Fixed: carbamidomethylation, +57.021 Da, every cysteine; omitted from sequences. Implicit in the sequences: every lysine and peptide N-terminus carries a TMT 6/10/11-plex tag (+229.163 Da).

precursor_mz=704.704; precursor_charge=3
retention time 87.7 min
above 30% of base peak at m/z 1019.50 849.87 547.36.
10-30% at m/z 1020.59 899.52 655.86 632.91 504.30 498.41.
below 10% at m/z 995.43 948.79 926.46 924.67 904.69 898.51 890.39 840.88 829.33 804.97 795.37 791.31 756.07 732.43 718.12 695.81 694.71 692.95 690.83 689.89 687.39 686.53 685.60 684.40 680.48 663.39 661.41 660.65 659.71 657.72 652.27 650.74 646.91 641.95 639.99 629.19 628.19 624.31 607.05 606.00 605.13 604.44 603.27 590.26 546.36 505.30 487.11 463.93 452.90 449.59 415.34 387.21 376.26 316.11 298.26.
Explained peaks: 376.26 -> y1 +K, 504.30 -> y2 +Q, 732.43 -> y4 +EV, 547.36 -> y7++ +PS(ph)P, 904.69 -> b6, 1019.50 -> b7 +D, 804.97 -> b12++, 898.51 -> y6-H3PO4, 498.41 -> y7-H3PO4++, 505.30 -> y2 isotope, 1020.59 -> b7 isotope
Best hit: VAVEYLDPS(ph)PEVQK, confident, 99%
Mods: phosphorylation on S9
Intensity explained: 47%
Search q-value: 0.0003
Source protein: Mitotic checkpoint protein BUB3 (BUB3, O43684)
Location: 203-216
Measured neutral mass: 2111.090 Da
Residues the ladder does not order: V1-L6, P8-P10, E11-V12

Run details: Sampled organism(s): Homo sapiens. Sample details: strain: HEK293T; material: cells; extract: phosphopeptide enrichment (Fe-NTA); fraction: 4. The enzyme used for digestion was trypsin. Measured on Orbitrap Fusion Lumos (CID). Fragment masses are of low resolution, good to about 0.5 m/z.